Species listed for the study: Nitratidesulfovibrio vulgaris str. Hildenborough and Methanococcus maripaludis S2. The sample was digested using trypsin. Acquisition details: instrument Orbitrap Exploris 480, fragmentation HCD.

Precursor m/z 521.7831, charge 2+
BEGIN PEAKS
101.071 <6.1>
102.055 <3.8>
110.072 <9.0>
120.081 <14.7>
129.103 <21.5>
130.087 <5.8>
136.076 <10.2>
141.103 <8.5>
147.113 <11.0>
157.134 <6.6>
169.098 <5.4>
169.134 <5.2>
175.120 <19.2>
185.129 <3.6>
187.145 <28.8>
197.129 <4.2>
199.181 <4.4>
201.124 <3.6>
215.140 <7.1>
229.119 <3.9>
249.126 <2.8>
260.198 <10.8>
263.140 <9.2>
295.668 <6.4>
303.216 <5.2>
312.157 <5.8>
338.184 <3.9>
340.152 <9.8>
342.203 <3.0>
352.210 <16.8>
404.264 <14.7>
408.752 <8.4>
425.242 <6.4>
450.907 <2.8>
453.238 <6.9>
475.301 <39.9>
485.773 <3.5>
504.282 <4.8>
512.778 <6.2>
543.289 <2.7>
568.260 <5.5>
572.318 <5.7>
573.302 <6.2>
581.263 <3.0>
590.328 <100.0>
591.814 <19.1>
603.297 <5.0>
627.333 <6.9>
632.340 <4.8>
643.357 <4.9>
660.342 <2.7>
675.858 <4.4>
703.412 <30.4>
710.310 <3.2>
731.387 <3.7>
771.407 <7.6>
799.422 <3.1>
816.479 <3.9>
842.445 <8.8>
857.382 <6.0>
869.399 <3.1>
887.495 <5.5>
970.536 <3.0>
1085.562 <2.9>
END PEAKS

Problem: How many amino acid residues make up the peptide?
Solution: Residue count: 9.

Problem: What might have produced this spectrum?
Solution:
* (-17.03)-QDLLDATKR, probability 99%

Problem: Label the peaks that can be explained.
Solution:
- imm(Q), 101.071
- y1, 175.120
- internal DL-CO, 201.124
- internal DL, 229.119
- y5++, 295.668
- y2, 303.216
- a3, 312.157
- b3, 340.152
- internal DLL, 342.203
- y6++, 352.210
- y3, 404.264
- y7++, 408.752
- a4, 425.242
- b4, 453.238
- y4, 475.301
- precursor-H2O++, 512.778
- b5, 568.260
- y5-H2O, 572.318
- y5-NH3, 573.302
- y5, 590.328
- y6, 703.412
Looks chimeric with: TIPAPDKAGAYSFVK (3+, m/z 522.29): y1 147.113, b2 215.140, y7 771.407, y8 842.445, y9 970.536, b11 1085.562